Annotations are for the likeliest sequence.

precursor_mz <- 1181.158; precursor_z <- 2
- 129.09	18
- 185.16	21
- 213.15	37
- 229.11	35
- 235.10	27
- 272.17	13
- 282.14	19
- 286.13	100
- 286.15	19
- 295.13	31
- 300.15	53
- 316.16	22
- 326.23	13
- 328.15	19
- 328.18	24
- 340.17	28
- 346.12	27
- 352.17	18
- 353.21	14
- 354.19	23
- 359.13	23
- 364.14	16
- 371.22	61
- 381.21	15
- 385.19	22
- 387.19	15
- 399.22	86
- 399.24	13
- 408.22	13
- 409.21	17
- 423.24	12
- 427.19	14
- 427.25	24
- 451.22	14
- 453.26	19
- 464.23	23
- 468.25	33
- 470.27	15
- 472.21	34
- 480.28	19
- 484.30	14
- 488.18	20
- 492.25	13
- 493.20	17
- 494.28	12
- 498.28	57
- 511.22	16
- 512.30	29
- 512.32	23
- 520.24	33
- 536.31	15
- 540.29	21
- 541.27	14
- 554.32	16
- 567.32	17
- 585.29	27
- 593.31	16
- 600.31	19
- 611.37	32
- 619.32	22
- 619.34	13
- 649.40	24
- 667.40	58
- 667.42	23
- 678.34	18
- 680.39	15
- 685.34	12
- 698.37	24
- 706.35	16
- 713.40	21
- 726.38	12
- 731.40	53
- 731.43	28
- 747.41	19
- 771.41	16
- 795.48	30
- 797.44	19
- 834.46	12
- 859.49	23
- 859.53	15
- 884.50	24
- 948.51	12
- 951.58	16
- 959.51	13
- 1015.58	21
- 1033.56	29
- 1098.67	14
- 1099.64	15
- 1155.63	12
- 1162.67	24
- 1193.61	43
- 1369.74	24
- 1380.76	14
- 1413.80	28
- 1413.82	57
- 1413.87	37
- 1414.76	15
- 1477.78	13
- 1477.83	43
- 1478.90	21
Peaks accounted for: y6 at 731.40, y7 +K at 859.49, y9 +GV at 1015.58, y10 +F at 1162.67, y12 +AF at 1380.76, y13 +P at 1477.83, b4 at 399.22, b5 +V at 498.28, b6 +L at 611.37, b7 +W at 797.44, y9-64 at 951.58, y13-64 at 1413.80, b4-18 at 381.21, b5-18 at 480.28
Likeliest peptide: VADLVLWSPAFFGVKPNM[+15.9949]IIK
Conf.: 90%
Chemical formula: C114H177N25O27S
Theoretical neutral mass: 2360.2966 Da
Bonds covered: 10 of 20
Neutral mass: 2360.301 Da
Residues the ladder does not order: V1-L4, A10-F11, G13-V14, P16-K21

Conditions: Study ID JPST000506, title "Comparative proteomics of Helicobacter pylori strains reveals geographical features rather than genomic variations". The protease used was trypsin.